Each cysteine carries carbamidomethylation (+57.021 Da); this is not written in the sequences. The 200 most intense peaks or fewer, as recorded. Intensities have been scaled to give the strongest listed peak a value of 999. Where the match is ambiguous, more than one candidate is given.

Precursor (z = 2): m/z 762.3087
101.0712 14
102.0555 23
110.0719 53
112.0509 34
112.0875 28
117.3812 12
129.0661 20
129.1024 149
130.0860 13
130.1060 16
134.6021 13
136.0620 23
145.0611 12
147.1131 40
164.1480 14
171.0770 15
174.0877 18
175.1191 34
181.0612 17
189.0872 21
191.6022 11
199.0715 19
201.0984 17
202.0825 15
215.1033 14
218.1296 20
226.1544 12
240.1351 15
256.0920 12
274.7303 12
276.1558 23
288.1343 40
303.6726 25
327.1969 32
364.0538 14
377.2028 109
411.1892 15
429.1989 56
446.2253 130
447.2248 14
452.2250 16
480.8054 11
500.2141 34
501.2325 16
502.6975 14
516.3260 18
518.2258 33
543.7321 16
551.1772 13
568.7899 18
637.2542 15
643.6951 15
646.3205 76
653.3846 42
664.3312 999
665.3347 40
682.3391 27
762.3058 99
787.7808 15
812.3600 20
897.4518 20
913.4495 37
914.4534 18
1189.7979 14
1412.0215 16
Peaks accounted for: nothing assigned
Best candidate: unassigned
Observed mass: 1522.603 Da

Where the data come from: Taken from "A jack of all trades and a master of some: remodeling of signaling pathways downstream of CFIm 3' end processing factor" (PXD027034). The origin of the sample is Homo sapiens. Sample details: material: cultured cells (cell line). MS instrument: Q Exactive HF.